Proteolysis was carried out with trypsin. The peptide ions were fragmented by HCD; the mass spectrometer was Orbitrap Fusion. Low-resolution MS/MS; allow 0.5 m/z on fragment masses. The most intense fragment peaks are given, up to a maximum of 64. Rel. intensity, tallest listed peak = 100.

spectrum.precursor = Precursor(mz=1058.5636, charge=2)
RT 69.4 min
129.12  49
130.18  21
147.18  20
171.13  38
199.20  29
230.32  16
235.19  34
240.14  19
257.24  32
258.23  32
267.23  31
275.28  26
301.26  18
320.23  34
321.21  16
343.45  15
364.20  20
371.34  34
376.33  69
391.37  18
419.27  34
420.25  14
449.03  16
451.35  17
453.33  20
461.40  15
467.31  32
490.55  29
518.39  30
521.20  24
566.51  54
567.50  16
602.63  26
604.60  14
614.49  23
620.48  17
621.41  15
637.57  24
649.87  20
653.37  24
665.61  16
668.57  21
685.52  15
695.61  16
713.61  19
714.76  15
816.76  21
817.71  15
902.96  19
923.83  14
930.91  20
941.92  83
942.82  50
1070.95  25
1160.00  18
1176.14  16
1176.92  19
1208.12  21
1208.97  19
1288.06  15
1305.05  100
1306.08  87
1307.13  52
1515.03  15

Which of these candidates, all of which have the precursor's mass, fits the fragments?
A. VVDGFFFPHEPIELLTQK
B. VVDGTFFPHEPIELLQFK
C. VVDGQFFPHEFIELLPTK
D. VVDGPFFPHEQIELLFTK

A fits best. b and y ion matches: 14 for A, 3 for B, 3 for C and 4 for D.

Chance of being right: 99%
Explained peaks:
ion	m/z
y1	147.18
y2	275.28
y3	376.33
y5	602.63
y8	941.92
y9	1070.95
y10++	604.60
y11	1305.05
b2	199.20
b4	371.34
b5	518.39
b6	665.61
b13	1515.03
y1-H2O	129.12
y2-H2O	257.24
y6-H2O	713.61
a2	171.13
a4	343.45
y8 isotope	942.82
y11 isotope	1306.08